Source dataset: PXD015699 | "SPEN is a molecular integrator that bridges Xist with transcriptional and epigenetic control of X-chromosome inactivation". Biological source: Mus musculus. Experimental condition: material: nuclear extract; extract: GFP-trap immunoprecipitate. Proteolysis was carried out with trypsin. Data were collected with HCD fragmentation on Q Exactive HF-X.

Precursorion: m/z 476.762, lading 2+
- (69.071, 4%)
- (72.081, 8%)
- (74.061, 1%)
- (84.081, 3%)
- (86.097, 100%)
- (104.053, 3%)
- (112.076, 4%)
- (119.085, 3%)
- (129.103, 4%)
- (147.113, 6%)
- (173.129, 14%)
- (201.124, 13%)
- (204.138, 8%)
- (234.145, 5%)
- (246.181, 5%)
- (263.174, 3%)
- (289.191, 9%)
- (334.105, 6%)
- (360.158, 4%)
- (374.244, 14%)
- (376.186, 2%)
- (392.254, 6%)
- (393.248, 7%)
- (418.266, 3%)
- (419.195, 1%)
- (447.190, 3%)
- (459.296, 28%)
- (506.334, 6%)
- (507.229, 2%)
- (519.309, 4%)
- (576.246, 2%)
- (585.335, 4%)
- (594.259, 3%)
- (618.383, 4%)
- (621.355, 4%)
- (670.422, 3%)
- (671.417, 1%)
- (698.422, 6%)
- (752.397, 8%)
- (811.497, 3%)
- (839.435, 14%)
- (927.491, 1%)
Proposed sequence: ISMDIFVK
Conf.: very strong
Molecular formula: C44H73N9O12S
Bonds covered: 7 of 7
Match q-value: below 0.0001
Measured neutral mass: 951.509 Da
Order not fixed by the main ion series: none
Assignments: 72.081 = Imm-V; 84.081 = Imm-K-NH3; 86.097 = Imm-L/I; 104.053 = Imm-M; 129.103 = y1-H2O+; 147.113 = y1+; 173.129 = a2+; 201.124 = b2+; 246.181 = y2+; 334.105 = int(SMD); 360.158 = int(MDI); 376.186 = int(DIF); 393.248 = y3+; 419.195 = a4+; 447.190 = b4+; 506.334 = y4+; 507.229 = int(MDIF); 621.355 = y5+; 752.397 = y6+; 839.435 = y7+
Likely co-fragmented peptide: IRVESLLVTAISK/3 at m/z 476.96, with 234.145 = y2+; 418.266 = y4+; 585.335 = b5+; 618.383 = y6+; 698.422 = b6+